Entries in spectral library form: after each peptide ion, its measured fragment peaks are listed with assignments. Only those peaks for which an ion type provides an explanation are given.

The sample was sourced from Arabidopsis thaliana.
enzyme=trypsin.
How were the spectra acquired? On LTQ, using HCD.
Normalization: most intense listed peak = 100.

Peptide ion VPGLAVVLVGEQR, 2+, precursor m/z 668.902
101.07 = 13% <Imm-Q> / 102.06 = 12% <Imm-E> / 143.12 = 15% <GL-CO internal> / 155.08 = 41% <PG internal> / 169.13 = 34% <a2> / 171.11 = 15% <GL internal> / 175.12 = 32% <y1> / 185.16 = 20% <VL-CO internal> / 197.13 = 29% <b2> / 213.16 = 14% <VL internal>
242.15 = 12% <GLA internal> / 254.15 = 39% <b3> / 268.17 = 67% <PGL internal> / 303.18 = 30% <y2> / 339.20 = 79% <PGLA internal> / 339.24 = 31% <a4> / 367.24 = 18% <b4> / 410.28 = 24% <a5> / 438.27 = 67% <b5> / 489.24 = 42% <y4>
509.34 = 15% <a6> / 537.34 = 39% <b6> / 588.31 = 43% <y5> / 619.37 = 37% <y12^2> / 701.39 = 62% <y6> / 800.46 = 100% <y7> / 899.53 = 64% <y8> / 970.57 = 84% <y9> / 1140.67 = 43% <y11>
Confidence: firm

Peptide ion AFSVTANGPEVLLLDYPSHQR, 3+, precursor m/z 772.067
101.07 = 11% <Imm-Q> / 120.08 = 100% <Imm-F> / 136.08 = 59% <Imm-Y> / 145.10 = 9% <TA-CO internal> / 159.11 = 25% <SV-CO internal> / 173.09 = 15% <TA internal> / 175.12 = 18% <y1> / 186.09 = 10% <AN internal> / 187.11 = 13% <SV internal> / 191.12 = 70% <a2>
201.12 = 14% <VT internal> / 219.11 = 43% <b2> / 227.10 = 12% <PE internal> / 288.13 = 48% <b3-H2O> / 303.18 = 11% <y2> / 306.14 = 28% <b3> / 326.17 = 10% <PEV internal> / 387.20 = 12% <b4-H2O> / 624.32 = 43% <y5> / 783.92 = 9% <y13^2>
787.38 = 47% <y6> / 812.43 = 9% <y14^2> / 902.41 = 31% <y7> / 1015.50 = 33% <y8> / 1128.58 = 27% <y9> / 1241.67 = 24% <y10>
Confidence: firm